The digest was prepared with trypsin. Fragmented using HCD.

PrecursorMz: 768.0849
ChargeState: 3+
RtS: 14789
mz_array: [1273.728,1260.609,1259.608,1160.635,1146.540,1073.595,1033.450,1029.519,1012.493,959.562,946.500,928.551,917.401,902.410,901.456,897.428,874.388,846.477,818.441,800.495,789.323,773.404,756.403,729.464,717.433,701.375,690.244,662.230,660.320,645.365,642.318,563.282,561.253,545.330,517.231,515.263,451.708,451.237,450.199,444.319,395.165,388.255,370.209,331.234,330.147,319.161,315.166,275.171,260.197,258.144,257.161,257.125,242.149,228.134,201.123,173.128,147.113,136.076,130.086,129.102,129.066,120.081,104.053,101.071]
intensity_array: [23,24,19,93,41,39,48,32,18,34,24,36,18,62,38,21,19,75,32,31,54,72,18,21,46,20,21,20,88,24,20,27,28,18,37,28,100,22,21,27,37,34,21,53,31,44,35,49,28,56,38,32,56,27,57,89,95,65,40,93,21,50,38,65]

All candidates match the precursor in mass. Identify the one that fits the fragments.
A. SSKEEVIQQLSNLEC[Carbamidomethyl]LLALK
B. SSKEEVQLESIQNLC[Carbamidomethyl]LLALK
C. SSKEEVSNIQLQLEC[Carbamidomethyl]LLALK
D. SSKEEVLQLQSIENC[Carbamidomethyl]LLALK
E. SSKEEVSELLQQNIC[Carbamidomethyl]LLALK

Best fit: A
b and y ions matched: 17 for A, 9 for B, 9 for C, 12 for D and 7 for E.

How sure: very high
Marked peaks: 147.113: y1, 1160.635: y10, 129.102: y1-H2O, 660.320: b6, 846.477: y7, 773.404: b7, 101.071: Imm-Q, 331.234: y3, 275.171: a3, 717.433: y6, 130.086: y1-NH3, 1073.595: y9, 901.456: b8, 315.166: internal LSN, 959.562: y8, 1029.519: b9, 260.197: y2, 561.253: b5, 515.263: b9 2+, 444.319: y4, 1273.728: y11, 451.237: b8 2+, 370.209: internal IQQ, 1012.493: b9-NH3